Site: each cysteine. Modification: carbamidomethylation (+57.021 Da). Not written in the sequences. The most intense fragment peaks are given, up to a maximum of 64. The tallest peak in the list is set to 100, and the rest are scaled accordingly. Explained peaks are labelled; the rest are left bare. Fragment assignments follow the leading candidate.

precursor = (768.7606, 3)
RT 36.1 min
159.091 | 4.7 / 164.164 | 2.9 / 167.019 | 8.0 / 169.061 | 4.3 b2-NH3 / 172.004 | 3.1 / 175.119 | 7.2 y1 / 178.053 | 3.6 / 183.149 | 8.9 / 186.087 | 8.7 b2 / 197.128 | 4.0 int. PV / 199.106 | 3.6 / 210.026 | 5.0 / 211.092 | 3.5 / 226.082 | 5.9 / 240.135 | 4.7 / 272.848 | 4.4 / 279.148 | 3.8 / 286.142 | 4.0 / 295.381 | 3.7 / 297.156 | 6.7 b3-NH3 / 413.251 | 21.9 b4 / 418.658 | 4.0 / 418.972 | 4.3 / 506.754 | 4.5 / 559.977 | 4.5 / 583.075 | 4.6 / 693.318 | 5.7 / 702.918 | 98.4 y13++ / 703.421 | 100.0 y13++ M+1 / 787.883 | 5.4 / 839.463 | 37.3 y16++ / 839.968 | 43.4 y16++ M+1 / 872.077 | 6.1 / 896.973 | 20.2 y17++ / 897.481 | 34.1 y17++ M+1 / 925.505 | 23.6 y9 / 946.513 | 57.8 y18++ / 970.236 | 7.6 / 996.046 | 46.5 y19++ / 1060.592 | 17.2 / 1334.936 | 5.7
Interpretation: GQKVVDTGDPIRIPVGPETLGR [strong, 90%]
Elemental formula: C100H170N30O32; Matched intensity: 79%; Bond coverage: 8 of 21; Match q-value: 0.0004; Neutral mass: 2303.260 Da; Order not fixed by the main ion series: G1-Q2, T7-D9, P10-I13, P14-G21

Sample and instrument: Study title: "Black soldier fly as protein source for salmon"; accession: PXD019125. The specimen is from Salmo salar. Sample details: material: skin mucus; time: 7 weeks of feeding. Proteolytic enzyme: trypsin. Acquisition details: instrument Q Exactive, fragmentation HCD.